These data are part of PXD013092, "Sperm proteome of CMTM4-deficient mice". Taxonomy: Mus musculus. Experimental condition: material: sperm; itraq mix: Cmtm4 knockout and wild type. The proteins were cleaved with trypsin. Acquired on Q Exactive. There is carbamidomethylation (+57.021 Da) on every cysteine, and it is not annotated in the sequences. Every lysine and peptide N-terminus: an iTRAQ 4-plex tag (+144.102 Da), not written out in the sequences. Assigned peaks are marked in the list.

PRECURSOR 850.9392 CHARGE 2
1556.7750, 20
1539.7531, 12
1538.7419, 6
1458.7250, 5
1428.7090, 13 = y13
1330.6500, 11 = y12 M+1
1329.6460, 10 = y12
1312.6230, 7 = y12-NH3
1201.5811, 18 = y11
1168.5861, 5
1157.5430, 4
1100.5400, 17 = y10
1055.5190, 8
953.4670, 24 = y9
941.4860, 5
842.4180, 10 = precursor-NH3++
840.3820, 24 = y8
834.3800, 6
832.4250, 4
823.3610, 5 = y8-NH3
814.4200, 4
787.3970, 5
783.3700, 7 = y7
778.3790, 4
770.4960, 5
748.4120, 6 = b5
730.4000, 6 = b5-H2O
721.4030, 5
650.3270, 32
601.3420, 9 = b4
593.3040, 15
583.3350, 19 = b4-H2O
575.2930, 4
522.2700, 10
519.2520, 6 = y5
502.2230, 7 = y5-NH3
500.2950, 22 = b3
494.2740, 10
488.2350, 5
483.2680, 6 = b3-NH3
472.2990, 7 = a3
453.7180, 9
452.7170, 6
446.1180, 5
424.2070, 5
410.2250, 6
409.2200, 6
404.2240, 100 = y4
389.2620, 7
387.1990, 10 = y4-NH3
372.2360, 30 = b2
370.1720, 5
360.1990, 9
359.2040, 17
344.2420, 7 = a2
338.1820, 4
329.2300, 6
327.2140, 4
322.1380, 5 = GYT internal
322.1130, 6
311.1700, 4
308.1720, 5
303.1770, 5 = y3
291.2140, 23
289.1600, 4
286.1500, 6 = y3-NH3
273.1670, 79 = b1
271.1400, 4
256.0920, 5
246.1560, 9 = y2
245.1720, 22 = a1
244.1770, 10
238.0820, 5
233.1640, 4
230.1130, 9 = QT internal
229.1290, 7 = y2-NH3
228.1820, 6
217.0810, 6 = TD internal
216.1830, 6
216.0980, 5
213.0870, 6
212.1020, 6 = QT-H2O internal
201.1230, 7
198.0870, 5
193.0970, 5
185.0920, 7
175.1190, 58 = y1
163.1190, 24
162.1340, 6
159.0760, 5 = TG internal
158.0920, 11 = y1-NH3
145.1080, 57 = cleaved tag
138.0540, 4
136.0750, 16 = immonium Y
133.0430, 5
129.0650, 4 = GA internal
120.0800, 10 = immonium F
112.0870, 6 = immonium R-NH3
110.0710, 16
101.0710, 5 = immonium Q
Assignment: QVQTFLGYTDTGAR - secure, 99%
PTMs: only the fixed ones; Formula: C72[13C]3H117N20[15N]O24; Calculated mass: 1699.8651 Da; Precursor error: -0.8 ppm; Share of listed intensity explained: 62%; Bonds covered: 12 of 13; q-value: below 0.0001; Protein match: Solute carrier family 28 member 3 (Slc28a3, Q9ERH8); Position in protein: 274-287; Neutral mass: 1699.864 Da; Order taken from the database: Y8-T9